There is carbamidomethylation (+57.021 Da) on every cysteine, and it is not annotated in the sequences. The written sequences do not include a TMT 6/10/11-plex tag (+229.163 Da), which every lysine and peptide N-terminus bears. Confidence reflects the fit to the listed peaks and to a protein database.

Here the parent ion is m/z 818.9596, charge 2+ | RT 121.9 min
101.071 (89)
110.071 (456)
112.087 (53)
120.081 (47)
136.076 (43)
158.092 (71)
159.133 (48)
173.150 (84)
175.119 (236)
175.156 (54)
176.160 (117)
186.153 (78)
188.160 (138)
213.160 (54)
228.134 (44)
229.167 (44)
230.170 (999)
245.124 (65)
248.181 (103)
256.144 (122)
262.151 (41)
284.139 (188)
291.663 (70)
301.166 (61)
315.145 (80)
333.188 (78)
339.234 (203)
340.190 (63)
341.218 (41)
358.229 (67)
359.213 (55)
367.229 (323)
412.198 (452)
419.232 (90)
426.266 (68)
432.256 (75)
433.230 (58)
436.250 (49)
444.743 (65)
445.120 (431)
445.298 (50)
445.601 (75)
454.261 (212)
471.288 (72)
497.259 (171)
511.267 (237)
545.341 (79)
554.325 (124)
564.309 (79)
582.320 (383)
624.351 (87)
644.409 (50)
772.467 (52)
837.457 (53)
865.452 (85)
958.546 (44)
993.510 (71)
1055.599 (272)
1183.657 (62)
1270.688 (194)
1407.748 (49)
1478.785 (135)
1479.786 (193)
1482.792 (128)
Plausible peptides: {"HSQPWQVLVASR": "99%"}
Modifications: only the fixed ones
Theoretical neutral mass: 1635.9048 Da
Precursor mass error: -0.1 ppm
Matched intensity: 71%
Bonds covered: 11 of 11
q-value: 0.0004
Protein match: Prostate-specific antigen (KLK3, P07288)
Order not shown by the fragments: none
Matched peaks: tag ion = 230.17, H immonium = 110.07, int QPW = 412.20, b3 = 582.32, b1 = 367.23, y9 = 1055.60, int PWQV = 511.27, y1 = 175.12, b2 = 454.26, a1 = 339.23, y11 = 1270.69, int PW = 284.14, b6++ = 497.26, a3 = 554.33, int PW-CO = 256.14, Q immonium = 101.07, int PWQVL = 624.35, b5 = 865.45, int WQ = 315.15, b3-H2O = 564.31, y5 = 545.34, y3 = 333.19, y4 = 432.26, y1-NH3 = 158.09, b6 = 993.51, a2 = 426.27, y2-NH3 = 245.12, y10 = 1183.66, int VL = 213.16, R-NH3 immonium = 112.09, a5 = 837.46, y7 = 772.47, y6 = 644.41, b2-H2O = 436.25, int QV = 228.13, y8 = 958.55, y2 = 262.15, int QVL = 341.22

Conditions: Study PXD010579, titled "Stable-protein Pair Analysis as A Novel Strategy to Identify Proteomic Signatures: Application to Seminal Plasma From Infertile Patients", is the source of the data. Sampled organism(s): Homo sapiens. Sample conditions: material: seminal plasma. The digestion used trypsin. Mass spectrometer LTQ Orbitrap Velos, fragmentation HCD.